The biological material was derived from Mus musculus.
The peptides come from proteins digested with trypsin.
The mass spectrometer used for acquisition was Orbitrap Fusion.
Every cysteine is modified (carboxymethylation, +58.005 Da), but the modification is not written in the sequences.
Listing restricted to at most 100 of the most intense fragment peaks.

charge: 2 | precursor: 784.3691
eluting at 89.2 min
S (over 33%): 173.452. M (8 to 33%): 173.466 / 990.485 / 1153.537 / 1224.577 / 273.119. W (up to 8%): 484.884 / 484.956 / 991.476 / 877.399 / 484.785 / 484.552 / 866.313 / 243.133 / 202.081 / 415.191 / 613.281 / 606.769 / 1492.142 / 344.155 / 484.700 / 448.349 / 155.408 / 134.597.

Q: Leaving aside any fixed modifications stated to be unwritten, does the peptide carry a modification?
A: Modifications to report: none.

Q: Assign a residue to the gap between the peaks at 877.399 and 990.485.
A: Subtraction gives 113.086, which matches the residue mass of leucine or isoleucine (L/I) (113.084).

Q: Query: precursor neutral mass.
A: The expression (m/z − 1.00728) × 2 evaluates to 1566.724 Da.

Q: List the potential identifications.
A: {"SNAAAYLQHLCYR": "99%"}

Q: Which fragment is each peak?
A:
- y6, 877.399
- y7, 990.485
- y8, 1153.537
- y9, 1224.577
- b2, 202.081
- b3, 273.119
- b4, 344.155
- b5, 415.191
- b11-H2O++, 606.769